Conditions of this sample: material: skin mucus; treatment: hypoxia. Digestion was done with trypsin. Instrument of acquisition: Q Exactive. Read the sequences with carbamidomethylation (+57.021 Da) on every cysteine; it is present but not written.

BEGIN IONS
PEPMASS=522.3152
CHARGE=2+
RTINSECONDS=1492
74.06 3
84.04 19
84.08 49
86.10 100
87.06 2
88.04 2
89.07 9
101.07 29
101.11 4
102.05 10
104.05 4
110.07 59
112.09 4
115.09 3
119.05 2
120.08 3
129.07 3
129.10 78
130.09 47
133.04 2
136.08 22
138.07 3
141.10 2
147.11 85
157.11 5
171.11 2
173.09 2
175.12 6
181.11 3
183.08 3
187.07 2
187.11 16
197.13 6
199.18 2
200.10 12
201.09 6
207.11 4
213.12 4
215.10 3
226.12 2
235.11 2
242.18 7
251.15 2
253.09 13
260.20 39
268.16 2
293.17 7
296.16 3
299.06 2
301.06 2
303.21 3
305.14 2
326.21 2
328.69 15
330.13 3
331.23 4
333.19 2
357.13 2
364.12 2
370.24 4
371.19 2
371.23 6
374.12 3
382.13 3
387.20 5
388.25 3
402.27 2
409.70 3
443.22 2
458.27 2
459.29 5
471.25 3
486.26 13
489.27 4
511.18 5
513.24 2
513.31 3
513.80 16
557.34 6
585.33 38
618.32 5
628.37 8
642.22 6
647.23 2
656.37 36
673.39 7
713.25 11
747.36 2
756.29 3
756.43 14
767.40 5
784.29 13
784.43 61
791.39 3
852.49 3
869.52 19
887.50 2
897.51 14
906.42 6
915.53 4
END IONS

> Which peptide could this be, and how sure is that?
RTEVVAQLK
Confidence: 99%

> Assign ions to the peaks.
74.06 imm T
84.04 imm E-H2O
84.08 imm K-NH3
86.10 imm L/I
101.07 imm Q
101.11 imm K
102.05 imm E
112.09 imm R-NH3
129.10 y1-H2O+
130.09 y1-NH3+
147.11 y1+
171.11 int. VA
200.10 int. AQ
242.18 y2-H2O+
260.20 y2+
293.17 b5++
328.69 b6++
370.24 y3-H2O+
371.23 y3-NH3+
387.20 b3+
388.25 y3+
458.27 a4+
459.29 y4+
486.26 b4+
513.31 precursor-H2O++
513.80 precursor-NH3++
557.34 a5+
585.33 b5+
628.37 a6+
656.37 b6+
756.43 a7+
767.40 b7-NH3+
784.43 b7+
869.52 a8+
897.51 b8+